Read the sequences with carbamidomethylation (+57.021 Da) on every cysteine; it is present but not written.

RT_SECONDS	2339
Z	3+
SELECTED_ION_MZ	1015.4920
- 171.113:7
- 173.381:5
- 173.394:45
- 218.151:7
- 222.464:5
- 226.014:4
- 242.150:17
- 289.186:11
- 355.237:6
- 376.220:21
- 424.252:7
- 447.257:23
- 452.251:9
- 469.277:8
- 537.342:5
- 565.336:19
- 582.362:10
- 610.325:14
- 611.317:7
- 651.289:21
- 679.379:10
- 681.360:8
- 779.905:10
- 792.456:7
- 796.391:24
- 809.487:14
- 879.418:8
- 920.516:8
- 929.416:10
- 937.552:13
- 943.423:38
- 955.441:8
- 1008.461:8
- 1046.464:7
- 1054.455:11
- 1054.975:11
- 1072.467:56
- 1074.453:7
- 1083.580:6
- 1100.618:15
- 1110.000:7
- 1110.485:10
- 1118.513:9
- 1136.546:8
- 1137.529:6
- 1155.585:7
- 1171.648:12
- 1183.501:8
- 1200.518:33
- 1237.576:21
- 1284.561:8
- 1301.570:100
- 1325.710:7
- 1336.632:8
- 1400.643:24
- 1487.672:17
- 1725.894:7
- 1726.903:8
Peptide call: GLALNLNLQYANGNTSVTQEM(+15.99)DAYASAAK [very high]
Modifications: oxidation on M21 | Elemental formula: C129H206N36O47S | Monoisotopic mass: 3043.4557 Da | Mass error: -0.5 ppm | Explained intensity: 80% | Bond coverage: 22 of 28 | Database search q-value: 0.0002 | Protein: Periplasmic oligopeptide-binding protein (oppA, A0A0D8FXN5) | Protein's organism: Ferrimicrobium acidiphilum | Residues whose order the peaks leave open: G1-L2, N7-L8, N12-T15, A28-K29
Marked peaks: [(171.11, "b2"), (218.15, "y2"), (242.15, "b3"), (289.19, "y3"), (355.24, "b4"), (376.22, "y4"), (447.26, "y5"), (452.25, "b5-NH3"), (469.28, "b5"), (565.34, "b6-NH3"), (582.36, "b6"), (610.33, "y6"), (651.29, "y12 2+"), (679.38, "b7-NH3"), (681.36, "y7"), (792.46, "b8-NH3"), (796.39, "y8"), (809.49, "b8"), (879.42, "y9-CH4SO"), (920.52, "b9-NH3"), (937.55, "b9"), (943.42, "y9"), (1008.46, "y10-CH4SO"), (1054.46, "y20 2+"), (1072.47, "y10"), (1083.58, "b10-NH3"), (1100.62, "b10"), (1110.00, "y21-NH3 2+"), (1118.51, "y21 2+"), (1171.65, "b11"), (1183.50, "y11-NH3"), (1200.52, "y11"), (1237.58, "y12-CH4SO"), (1284.56, "y12-NH3"), (1301.57, "y12"), (1336.63, "y25-H2O 2+"), (1400.64, "y13"), (1487.67, "y14"), (1725.89, "b17-H2O"), (1726.90, "b17-NH3")]

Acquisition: Sample: Ferrimicrobium acidiphilum DSM 19497. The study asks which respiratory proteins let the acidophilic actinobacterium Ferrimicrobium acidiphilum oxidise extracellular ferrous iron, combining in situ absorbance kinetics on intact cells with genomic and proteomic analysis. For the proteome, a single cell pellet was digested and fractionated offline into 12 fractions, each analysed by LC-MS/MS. Recorded for this sample: run type: fraction series; strain: DSM 19497; material: cells; fraction: basic reverse phase fraction 03. The digestion used trypsin. Acquired on Orbitrap Fusion with HCD.